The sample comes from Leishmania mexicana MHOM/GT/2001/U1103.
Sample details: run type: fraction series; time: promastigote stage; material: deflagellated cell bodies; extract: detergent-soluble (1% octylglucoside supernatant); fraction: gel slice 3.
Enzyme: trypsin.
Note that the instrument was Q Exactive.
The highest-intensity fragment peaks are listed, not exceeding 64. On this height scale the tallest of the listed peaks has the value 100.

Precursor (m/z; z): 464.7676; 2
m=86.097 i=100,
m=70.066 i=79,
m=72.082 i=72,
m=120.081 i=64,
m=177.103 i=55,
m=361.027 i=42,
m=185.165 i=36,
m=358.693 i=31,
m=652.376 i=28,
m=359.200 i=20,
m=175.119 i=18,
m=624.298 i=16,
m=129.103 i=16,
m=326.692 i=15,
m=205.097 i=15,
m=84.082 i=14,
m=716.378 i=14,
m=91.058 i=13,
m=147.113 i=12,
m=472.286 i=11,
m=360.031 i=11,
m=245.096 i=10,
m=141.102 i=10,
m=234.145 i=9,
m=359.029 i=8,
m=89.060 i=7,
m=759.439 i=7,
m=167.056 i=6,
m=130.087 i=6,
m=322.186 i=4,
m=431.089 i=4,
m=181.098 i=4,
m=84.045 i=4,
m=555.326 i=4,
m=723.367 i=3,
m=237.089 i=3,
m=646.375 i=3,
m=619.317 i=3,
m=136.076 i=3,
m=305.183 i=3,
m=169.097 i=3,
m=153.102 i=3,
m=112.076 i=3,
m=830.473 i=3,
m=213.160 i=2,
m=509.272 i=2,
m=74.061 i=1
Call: VIPM[Oxidation]LPSR
Conf.: 0.98
PTMs: oxidation on M4; Calculated monoisotopic mass: 927.5212 Da; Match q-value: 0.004; Protein match: Ribonuclease II-like protein (LMXM_28_0450, E9AZK5); Taxon: Leishmania mexicana; Neutral mass: 927.521 Da; Stretches of unproven order: V1-I2, P6-S7
Annotated peaks: 86.097 Imm-L/I, 70.066 Imm-P, 72.082 Imm-V, 185.165 a2, 358.693 y6²⁺, 652.376 y6-CH4SO, 359.200 y3, 175.119 y1, 326.692 y6-CH4SO²⁺, 716.378 y6, 472.286 y4, 245.096 int(PM[Oxidation]), 555.326 y5-CH4SO, 619.317 y5, 213.160 b2